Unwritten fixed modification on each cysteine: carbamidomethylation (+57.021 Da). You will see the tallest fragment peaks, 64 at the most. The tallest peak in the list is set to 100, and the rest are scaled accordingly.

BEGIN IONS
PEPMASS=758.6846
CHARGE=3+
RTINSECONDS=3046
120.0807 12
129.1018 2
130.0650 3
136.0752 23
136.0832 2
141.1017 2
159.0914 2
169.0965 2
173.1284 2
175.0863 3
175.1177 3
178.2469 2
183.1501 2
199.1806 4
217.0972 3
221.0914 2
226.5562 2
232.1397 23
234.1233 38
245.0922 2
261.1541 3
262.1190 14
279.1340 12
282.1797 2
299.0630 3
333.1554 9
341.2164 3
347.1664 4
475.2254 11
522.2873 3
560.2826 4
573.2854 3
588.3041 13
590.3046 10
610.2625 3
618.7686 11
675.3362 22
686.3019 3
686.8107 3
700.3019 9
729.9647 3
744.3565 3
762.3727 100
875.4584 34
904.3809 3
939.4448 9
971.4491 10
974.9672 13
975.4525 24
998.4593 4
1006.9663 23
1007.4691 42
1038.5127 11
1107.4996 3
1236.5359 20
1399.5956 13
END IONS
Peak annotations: y1 = 175.1177 | y2 = 232.1397 | y3 = 347.1664 | y4 = 475.2254 | y5 = 588.3041 | y6 = 675.3362 | y7 = 762.3727 | y8 = 875.4584 | y9 = 1038.5127 | y17 2+ = 971.4491 | y18 2+ = 1006.9663 | b2 = 262.1190 | b3 = 333.1554 | b5 = 590.3046 | b10 = 1107.4996 | b11 = 1236.5359 | b11 2+ = 618.7686 | b12 = 1399.5956 | b12 2+ = 700.3019 | y7-H2O = 744.3565 | y18-CH4SO 2+ = 974.9672 | y18-NH3 2+ = 998.4593 | b2-NH3 = 245.0922 | b5-NH3 = 573.2854 | b11-NH3 2+ = 610.2625 | a2 = 234.1233 | imm F = 120.0807 | imm Y = 136.0752 | y18 2+ M+1 = 1007.4691
Leading candidate: NFATRPM[Oxidation]TGDEYISSLQDGR
Confidence in the match: 99%
Molecular formula: C95H148N28O35S
Calculated mass: 2273.0383 Da
Precursor mass error: -2.8 ppm
Explained intensity: 82%
Residues whose order the peaks leave open: N1-F2, T4-R5, P6-D10

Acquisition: Protein digestion was performed with trypsin. Spectra were acquired by HCD fragmentation; the instrument was Q Exactive.